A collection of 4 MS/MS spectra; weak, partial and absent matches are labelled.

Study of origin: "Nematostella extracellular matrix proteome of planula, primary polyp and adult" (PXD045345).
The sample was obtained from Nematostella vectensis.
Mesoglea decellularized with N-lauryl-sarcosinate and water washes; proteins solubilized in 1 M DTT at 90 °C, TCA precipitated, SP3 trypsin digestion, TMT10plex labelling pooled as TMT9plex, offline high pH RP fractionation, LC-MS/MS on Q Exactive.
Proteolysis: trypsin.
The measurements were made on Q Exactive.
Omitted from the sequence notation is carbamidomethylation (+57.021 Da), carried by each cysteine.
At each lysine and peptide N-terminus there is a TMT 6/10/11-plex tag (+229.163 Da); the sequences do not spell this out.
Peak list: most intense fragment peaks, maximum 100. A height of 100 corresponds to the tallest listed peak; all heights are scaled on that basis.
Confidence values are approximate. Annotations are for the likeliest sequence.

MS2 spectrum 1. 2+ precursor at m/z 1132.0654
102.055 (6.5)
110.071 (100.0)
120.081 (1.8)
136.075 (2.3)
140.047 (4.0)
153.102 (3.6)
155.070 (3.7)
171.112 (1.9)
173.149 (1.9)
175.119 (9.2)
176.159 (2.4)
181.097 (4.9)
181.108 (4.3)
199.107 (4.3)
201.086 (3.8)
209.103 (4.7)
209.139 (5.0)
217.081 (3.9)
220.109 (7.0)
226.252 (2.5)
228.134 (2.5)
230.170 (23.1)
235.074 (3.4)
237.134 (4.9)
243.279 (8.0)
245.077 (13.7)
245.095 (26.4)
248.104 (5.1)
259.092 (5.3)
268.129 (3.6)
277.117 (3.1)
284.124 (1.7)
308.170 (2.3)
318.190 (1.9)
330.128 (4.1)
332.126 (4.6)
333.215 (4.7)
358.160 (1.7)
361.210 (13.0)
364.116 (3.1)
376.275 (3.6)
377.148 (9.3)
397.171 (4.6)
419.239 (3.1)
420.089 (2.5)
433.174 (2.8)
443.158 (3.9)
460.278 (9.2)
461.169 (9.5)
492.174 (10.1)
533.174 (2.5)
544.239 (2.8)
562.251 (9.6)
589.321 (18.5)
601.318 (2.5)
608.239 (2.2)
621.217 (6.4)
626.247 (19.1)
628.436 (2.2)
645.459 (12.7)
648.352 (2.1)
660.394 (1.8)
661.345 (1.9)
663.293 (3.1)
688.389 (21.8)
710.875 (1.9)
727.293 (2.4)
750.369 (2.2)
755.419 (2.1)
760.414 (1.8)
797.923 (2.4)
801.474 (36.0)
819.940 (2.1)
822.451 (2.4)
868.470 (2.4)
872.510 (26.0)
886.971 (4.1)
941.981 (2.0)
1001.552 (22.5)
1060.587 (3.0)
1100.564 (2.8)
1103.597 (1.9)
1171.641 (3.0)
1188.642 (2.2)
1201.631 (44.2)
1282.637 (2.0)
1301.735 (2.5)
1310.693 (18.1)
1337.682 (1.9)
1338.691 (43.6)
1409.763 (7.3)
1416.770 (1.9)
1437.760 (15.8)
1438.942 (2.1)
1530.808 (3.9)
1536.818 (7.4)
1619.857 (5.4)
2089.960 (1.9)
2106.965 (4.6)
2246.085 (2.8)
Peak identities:
- 110.07: immonium H
- 1201.63: b9
- 1338.69: b10
- 801.47: b5
- 245.10: int. PM[Oxidation]
- 872.51: b6
- 230.17: intact tag
- 1001.55: b7
- 688.39: b4
- 626.25: y5
- 589.32: b3
- 1310.69: a10
- 1437.76: b11
- 361.21: b1
- 562.25: y5-CH4SO
- 461.17: int. PM[Oxidation]SE
- 460.28: b2
- 1536.82: b12
- 1409.76: a11
- 102.06: immonium E
- 1619.86: b13-H2O
- 259.09: int. EE
- 209.14: int. HV-CO
- 181.10: int. TP-H2O
- 237.13: int. HV
- 209.10: int. AH
- 333.22: a1
- 332.13: int. PM[Oxidation]S
- 181.11: int. AH-CO
- 199.11: int. TP
- 330.13: int. AEE
- 217.08: int. SE
- 201.09: int. AE
- 235.07: int. M[Oxidation]S
- 663.29: y6-CH4SO
- 364.12: int. M[Oxidation]SE
- 277.12: y2-H2O
- 433.17: int. TPM[Oxidation]S
- 727.29: y6
- 308.17: int. AHV
- 608.24: y5-H2O
- 171.11: int. TP-CO
- 120.08: immonium F
- 660.39: a4
Candidates:
- MVEVLAEEAHVVTPM[Oxidation]SEF, 0.65
- MVEVLAEEAHVVTP[Oxidation]MSEF, 0.30
Same sequence; the site is what is uncertain.
Measured neutral mass: 2262.116 Da

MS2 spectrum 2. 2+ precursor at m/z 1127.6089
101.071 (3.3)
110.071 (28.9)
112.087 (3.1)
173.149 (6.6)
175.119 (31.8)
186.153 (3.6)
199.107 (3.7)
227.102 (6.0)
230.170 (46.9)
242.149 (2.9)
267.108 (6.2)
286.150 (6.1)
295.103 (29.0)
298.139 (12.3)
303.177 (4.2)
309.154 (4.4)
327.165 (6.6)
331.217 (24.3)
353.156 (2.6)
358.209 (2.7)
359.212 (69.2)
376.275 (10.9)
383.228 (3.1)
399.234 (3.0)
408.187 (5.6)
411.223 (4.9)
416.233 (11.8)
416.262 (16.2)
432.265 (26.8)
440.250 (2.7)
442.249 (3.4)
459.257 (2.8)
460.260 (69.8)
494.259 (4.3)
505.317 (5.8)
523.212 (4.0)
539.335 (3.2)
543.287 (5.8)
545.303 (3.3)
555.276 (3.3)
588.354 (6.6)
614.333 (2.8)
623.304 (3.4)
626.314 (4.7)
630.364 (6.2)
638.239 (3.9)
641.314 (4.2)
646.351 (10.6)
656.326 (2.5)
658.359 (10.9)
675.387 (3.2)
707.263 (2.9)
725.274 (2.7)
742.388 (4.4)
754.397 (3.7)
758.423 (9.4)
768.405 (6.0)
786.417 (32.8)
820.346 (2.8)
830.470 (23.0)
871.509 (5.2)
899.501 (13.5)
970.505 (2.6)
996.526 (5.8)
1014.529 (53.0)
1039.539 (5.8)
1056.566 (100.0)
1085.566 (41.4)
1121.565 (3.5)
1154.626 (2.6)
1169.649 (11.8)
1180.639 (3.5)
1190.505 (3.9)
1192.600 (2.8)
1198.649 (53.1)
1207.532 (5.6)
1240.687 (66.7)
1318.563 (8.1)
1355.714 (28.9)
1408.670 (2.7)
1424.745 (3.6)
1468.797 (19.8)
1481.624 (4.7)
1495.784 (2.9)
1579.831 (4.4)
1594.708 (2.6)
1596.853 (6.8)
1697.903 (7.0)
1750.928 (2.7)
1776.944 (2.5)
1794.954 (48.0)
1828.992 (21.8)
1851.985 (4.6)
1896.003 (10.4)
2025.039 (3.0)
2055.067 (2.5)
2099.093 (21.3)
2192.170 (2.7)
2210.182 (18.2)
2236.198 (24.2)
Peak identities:
- 1056.57: y9
- 460.26: b2
- 359.21: b1
- 1240.69: y11
- 1198.65: b9
- 1014.53: b7
- 1794.95: y16
- 230.17: intact tag
- 1085.57: b8
- 786.42: b5
- 175.12: y1
- 1355.71: y12
- 432.27: a2
- 331.22: a1
- 830.47: y7
- 1468.80: y13
- 416.26: y3
- 899.50: b6
- 298.14: int. PEA
- 1169.65: y10
- 658.36: b4
- 646.35: y5
- 1896.00: y17
- 758.42: a5
- 1697.90: y15
- 1596.85: y14
- 327.17: int. PTQ
- 630.36: a4
- 286.15: y2-NH3
- 227.10: int. PE
- 768.41: b5-H2O
- 996.53: b7-H2O
- 1039.54: y9-NH3
- 871.51: a6
- 411.22: int. AIPE
- 626.31: int. PTQIDA
- 309.15: int. PTQ-H2O
- 1579.83: y14-NH3
- 641.31: int. PEAITE
- 303.18: y2
- 199.11: int. TP
- 1424.75: b11
- 1180.64: b9-H2O
- 442.25: b2-H2O
- 555.28: int. PTQID
- 101.07: immonium Q
- 545.30: y4
- 112.09: immonium R-NH3
- 399.23: y3-NH3
- 242.15: int. QI
- 1495.78: b12
- 440.25: int. PTQI
- 1776.94: y16-H2O
Candidates:
- ETPTQIDAIPEAITELQR, 0.99
Mods: only the fixed ones
Mass error: -1.0 ppm
Explained intensity: 75%
Measured neutral mass: 2253.203 Da
Order taken from the database: P10-E11

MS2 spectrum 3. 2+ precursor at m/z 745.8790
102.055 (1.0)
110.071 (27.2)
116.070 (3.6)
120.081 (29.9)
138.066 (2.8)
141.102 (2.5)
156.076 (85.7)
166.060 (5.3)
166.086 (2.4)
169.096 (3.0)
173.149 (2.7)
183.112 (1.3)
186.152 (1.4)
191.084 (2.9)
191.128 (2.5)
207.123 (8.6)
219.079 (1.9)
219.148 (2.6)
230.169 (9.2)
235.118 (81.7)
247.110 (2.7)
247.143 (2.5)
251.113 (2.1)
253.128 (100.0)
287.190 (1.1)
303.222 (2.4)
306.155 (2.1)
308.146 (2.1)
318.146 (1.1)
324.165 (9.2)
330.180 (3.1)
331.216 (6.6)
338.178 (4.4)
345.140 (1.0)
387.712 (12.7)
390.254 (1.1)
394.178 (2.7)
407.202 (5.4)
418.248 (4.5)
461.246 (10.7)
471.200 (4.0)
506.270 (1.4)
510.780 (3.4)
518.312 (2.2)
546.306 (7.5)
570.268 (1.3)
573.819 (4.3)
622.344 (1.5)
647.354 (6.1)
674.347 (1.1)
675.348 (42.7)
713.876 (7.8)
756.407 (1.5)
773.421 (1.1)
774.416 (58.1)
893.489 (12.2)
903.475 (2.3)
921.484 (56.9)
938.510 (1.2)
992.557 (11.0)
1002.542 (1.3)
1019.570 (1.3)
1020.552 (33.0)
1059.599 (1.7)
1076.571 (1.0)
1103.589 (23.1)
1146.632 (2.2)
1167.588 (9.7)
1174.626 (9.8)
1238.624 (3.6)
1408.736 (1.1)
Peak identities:
- 253.13: y2
- 156.08: y1
- 235.12: y2-H2O
- 774.42: b5
- 921.48: b6
- 675.35: b4
- 1020.55: b7
- 120.08: immonium F
- 110.07: immonium H
- 1103.59: b8-CH4SO
- 893.49: a6
- 992.56: a7
- 1174.63: b9-CH4SO
- 1167.59: b8
- 324.17: y3
- 230.17: intact tag
- 713.88: p-CH4SO++
- 546.31: b3
- 331.22: b1
- 647.35: a4
- 407.20: y4-CH4SO
- 418.25: b2
- 471.20: y4
- 1238.62: b9
- 169.10: int. AP
- 191.08: int. M[Oxidation]A-CO
- 138.07: y1-H2O
- 394.18: int. FVM[Oxidation]
- 247.11: int. VM[Oxidation]
- 219.15: int. VF-CO
- 141.10: int. AP-CO
- 247.14: int. VF
- 303.22: a1
- 903.48: b6-H2O
- 518.31: a3
- 306.16: y3-H2O
- 219.08: int. M[Oxidation]A
- 756.41: b5-H2O
- 506.27: y5-CH4SO
- 570.27: y5
- 1002.54: b7-H2O
- 318.15: int. VM[Oxidation]A
- 390.25: a2
- 345.14: int. SQE
- 102.06: immonium E
Candidates:
- TSQEVFVM[Oxidation]APH, 0.99
Mods: oxidation on M8
Mass error: -0.2 ppm
Explained intensity: 89%
Measured neutral mass: 1489.743 Da
Order taken from the database: none

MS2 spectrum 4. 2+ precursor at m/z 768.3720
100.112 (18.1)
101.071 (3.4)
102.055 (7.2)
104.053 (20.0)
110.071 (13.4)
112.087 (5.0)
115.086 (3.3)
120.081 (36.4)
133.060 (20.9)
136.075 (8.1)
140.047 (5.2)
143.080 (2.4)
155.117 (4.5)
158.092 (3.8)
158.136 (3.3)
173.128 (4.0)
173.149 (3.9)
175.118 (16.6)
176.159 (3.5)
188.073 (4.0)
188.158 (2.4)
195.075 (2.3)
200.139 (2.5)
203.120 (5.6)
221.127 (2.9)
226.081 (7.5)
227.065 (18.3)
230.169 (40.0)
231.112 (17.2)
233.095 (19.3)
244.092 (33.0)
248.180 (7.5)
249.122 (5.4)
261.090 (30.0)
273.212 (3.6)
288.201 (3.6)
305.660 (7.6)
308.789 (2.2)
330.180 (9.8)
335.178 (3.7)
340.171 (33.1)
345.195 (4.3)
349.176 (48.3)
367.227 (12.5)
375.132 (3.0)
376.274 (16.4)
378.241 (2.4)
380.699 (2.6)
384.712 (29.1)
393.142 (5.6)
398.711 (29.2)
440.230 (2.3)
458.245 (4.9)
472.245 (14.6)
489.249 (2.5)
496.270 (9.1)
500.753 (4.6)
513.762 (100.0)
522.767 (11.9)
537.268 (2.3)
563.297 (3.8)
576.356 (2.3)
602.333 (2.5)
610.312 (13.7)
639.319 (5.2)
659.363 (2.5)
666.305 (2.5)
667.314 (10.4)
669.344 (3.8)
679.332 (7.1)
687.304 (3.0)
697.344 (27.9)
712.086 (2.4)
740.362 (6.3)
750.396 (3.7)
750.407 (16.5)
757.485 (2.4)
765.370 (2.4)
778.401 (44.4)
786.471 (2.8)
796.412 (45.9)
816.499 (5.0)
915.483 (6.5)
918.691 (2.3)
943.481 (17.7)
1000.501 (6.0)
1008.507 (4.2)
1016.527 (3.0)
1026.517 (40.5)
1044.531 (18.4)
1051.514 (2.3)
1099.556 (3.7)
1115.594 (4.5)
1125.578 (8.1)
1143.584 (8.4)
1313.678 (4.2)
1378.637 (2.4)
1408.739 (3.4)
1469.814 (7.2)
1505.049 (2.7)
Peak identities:
- 513.76: b7-H2O++
- 796.41: b5
- 778.40: b5-H2O
- 1026.52: b7-H2O
- 230.17: intact tag
- 120.08: immonium F
- 244.09: y2-H2O
- 261.09: int. ME
- 398.71: b5++
- 697.34: b4
- 133.06: y1
- 104.05: immonium M
- 233.10: int. ME-CO
- 1044.53: b7
- 943.48: b6
- 231.11: int. FT-H2O
- 472.25: b6++
- 610.31: b3
- 110.07: immonium H
- 367.23: b1
- 522.77: b7++
- 496.27: b2
- 1143.58: b8
- 1125.58: b8-H2O
- 102.06: immonium E
- 679.33: b4-H2O
- 915.48: a6
- 393.14: y3
- 249.12: int. FT
- 1115.59: a8
- 563.30: b8-H2O++
- 669.34: a4
- 375.13: y3-H2O
- 1016.53: a7
- 221.13: int. FT-CO
Candidates:
- HENSVFTVMEN, 0.99
Mods: only the fixed ones
Mass error: +0.4 ppm
Explained intensity: 62%
Measured neutral mass: 1534.729 Da
Order taken from the database: M9-E10